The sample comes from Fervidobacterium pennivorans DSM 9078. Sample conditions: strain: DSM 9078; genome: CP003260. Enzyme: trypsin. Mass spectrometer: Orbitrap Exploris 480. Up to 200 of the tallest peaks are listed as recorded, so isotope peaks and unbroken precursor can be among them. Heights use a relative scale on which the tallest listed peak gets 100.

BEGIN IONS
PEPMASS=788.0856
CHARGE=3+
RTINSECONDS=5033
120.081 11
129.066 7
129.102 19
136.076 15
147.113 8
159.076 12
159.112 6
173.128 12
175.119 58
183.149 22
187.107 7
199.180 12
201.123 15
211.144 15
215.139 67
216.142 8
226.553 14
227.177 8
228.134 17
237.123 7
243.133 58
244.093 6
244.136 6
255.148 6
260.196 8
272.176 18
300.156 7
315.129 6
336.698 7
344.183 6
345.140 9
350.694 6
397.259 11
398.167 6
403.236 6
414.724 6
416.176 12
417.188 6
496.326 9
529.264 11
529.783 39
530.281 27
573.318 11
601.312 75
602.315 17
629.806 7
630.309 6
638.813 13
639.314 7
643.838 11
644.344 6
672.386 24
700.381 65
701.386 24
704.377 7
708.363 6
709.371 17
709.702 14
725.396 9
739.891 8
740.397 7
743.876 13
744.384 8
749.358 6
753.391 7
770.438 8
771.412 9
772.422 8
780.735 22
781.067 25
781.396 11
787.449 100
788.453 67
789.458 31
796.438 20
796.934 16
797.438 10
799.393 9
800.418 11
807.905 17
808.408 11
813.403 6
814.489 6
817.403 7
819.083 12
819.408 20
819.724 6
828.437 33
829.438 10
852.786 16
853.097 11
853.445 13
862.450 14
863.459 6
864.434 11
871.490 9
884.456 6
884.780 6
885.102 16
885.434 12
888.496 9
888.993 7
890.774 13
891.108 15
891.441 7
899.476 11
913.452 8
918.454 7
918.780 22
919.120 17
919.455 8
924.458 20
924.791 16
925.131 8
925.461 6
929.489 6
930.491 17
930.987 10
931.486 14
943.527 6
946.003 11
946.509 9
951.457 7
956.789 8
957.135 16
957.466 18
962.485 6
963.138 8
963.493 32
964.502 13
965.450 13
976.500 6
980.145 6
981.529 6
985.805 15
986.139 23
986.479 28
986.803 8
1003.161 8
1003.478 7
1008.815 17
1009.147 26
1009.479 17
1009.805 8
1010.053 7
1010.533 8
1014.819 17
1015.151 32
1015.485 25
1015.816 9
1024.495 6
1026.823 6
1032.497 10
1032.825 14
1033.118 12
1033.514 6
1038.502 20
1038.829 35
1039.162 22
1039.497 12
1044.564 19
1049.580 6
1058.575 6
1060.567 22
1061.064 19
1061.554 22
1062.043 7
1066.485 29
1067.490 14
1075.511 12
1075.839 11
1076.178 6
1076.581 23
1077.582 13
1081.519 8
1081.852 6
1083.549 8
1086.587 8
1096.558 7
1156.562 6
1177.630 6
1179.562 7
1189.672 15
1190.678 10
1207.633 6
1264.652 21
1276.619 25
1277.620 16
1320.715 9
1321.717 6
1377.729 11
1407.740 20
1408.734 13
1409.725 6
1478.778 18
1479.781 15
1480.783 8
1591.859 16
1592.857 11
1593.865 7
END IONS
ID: IETGADAILASMIITHNDVHIK - very strong, 99%
Chemical formula: C103H172N28O33S; Precursor mass error: -0.5 ppm; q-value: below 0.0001; Protein: Cobalamin binding protein (Ferpe_1994, H9UEU9); Residues: 647-668; Peptide ends: one end was not made by the enzyme
Fragment matches: 215.139 (a2), 243.133 (b2), 529.783 (y9-H2O 2+), 963.493 (y8), 530.281 (y9-H2O 2+ isotope), 1076.581 (y9), 1060.567 (y20 2+), 796.438 (y14 2+), 1407.740 (y12), 1061.064 (y20 2+ isotope), 129.102 (y1-H2O), 1478.778 (y13), 796.934 (y14 2+ isotope), 1591.859 (y14), 1189.672 (y10), 1479.781 (y13 isotope), 862.450 (y7), 1077.582 (y9 isotope), 964.502 (y8 isotope), 1408.734 (y12 isotope), 1592.857 (y14 isotope), 946.003 (y17 2+), 397.259 (y3), 797.438 (y14 2+ 2nd isotope), 1190.678 (y10 isotope), 725.396 (y6), 345.140 (int TGAD), 496.326 (y4), 888.496 (y16 2+), 946.509 (y17 2+ isotope), 1320.715 (y11), 739.891 (y13 2+), 260.196 (y2), 147.113 (y1), 216.142 (a2 isotope), 1480.783 (y13 2nd isotope), 740.397 (y13 2+ isotope), 753.391 (b8-H2O), 888.993 (y16 2+ isotope), 300.156 (int DAI), 1593.865 (y14 2nd isotope), 1010.053 (y19 2+), 704.377 (y12 2+), 1321.717 (y11 isotope), 1409.725 (y12 2nd isotope), 884.456 (b9), 244.136 (b2 isotope), 244.093 (int GAD), 981.529 (y18 2+), 1058.575 (y9-H2O), 315.129 (int GADA), 863.459 (y7 isotope), 344.183 (b3), 708.363 (y6-NH3)